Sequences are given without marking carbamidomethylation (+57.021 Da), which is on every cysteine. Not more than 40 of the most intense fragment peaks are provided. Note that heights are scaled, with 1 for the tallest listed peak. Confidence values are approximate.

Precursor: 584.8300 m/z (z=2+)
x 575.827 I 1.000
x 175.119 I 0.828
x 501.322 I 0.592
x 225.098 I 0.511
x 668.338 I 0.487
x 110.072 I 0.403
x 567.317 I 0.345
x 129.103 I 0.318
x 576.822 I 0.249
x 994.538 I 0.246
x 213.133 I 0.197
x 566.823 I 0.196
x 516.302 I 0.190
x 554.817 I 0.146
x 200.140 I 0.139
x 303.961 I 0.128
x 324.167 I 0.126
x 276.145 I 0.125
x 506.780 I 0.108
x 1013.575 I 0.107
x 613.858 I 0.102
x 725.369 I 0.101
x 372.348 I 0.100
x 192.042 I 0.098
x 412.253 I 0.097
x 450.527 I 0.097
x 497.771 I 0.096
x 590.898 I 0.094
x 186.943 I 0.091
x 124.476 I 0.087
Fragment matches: y1 at 175.119 | y4 at 501.322 | y9²⁺ at 516.302 | b2 at 225.098 | b3 at 324.167 | b6 at 668.338 | b7 at 725.369 | b9 at 994.538 | b9²⁺ at 497.771 | y9-H2O at 1013.575 | precursor-H2O²⁺ at 575.827 | H immonium at 110.072
Best match: HSVKTDGLRR
P(correct): 0.99
Precursor error: -1.5 ppm
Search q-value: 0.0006
Protein: Titin (Ttn, A2ASS6)
Observed mass: 1167.645 Da

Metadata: Material from Mus musculus was analysed. Protease for the digest: trypsin. Tandem mass spectra were obtained on Q Exactive HF by means of HCD fragmentation.